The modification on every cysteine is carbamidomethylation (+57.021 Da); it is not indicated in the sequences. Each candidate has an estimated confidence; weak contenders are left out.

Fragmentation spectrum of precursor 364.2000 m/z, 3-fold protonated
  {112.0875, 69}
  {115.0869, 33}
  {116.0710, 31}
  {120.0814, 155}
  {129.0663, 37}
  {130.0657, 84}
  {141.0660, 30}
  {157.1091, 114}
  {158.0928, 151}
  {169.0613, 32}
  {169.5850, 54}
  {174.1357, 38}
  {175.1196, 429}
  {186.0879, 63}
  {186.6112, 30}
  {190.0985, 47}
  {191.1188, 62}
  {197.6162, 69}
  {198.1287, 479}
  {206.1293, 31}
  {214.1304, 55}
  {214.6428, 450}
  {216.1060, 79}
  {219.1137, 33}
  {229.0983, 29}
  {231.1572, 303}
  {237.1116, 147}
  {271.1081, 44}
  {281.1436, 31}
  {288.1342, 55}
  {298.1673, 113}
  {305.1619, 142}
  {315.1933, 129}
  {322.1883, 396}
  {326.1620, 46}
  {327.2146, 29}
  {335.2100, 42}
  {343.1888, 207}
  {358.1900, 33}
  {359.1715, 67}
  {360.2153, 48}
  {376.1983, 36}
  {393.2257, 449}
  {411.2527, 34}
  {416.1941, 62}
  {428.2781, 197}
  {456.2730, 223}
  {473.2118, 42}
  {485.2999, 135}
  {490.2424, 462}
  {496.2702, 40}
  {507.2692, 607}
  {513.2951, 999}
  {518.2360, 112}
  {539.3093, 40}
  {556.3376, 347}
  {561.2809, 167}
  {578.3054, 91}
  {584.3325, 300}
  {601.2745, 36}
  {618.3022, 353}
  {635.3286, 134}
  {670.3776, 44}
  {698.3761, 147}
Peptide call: RWLGANAFR
Conf.: probable
Mods: none
Elemental formula: C50H75N17O11
Monoisotopic mass: 1089.5832 Da
Mass error: -4.6 ppm
Backbone bonds with an ion: 7 of 8
Protein match: Beta-glucuronidase (GUSB, P08236)
Protein positions: 374-382
Precursor neutral mass: 1089.578 Da
Residues whose order the peaks leave open: R1-W2
Marked peaks: 112.09 [immonium R-NH3], 120.08 [immonium F], 129.07 [int GA], 157.11 [y1-H2O], 158.09 [y1-NH3], 175.12 [y1], 186.09 [int AN], 191.12 [int AF-CO], 219.11 [int AF], 281.14 [y5-NH3++], 305.16 [y2-NH3], 315.19 [a2], 322.19 [y2], 326.16 [b2-NH3], 343.19 [b2], 376.20 [y3-NH3], 393.23 [y3], 428.28 [a3], 456.27 [b3], 485.30 [a4], 490.24 [y4-NH3], 496.27 [b4-NH3], 507.27 [y4], 513.30 [b4], 556.34 [a5], 561.28 [y5-NH3], 578.31 [y5], 584.33 [b5], 618.30 [y6-NH3], 635.33 [y6], 670.38 [a6], 698.38 [b6]

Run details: This one is from Homo sapiens. Precursors were fragmented using HCD.